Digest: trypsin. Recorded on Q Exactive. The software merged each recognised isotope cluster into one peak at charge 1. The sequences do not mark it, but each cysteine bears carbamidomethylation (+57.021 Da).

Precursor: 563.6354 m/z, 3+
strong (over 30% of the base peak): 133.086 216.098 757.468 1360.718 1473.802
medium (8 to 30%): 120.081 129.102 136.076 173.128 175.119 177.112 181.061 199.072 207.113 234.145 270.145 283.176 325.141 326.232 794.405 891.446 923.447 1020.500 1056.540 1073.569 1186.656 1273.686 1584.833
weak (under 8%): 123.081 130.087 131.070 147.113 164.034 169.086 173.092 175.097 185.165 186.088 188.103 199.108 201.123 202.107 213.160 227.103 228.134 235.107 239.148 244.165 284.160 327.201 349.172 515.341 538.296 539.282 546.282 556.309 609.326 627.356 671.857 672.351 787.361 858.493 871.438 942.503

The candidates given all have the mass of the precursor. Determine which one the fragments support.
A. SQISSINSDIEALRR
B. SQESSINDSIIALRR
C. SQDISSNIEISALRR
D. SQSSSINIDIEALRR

Chosen: A (SQISSINSDIEALRR). Matched b and y ions per candidate: 9 for A, 4 for B, 4 for C and 5 for D.

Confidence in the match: 99%
Fragment ions: int. IS-CO (173.128) | y1 (175.119) | a2 (188.103) | b2-NH3 (199.072) | int. IS (201.123) | b2 (216.098) | int. IN (228.134) | y4 (515.341) | y5-NH3 (627.356) | y12-H2O++ (671.857) | y12-NH3++ (672.351) | y6 (757.468) | y8-NH3 (942.503) | y9-NH3 (1056.540) | y9 (1073.569) | y10 (1186.656) | y11 (1273.686) | y12 (1360.718) | y13 (1473.802) | y14-NH3 (1584.833)
Another precursor seems to contribute: VLNASAIPEGQFIDSK [z=3] - y1 (147.113) | b2 (213.160) | y2 (234.145) | b3 (327.201) | y3 (349.172) | b6 (556.309) | y5 (609.326) | y7 (794.405) | y8 (923.447) | y9 (1020.500)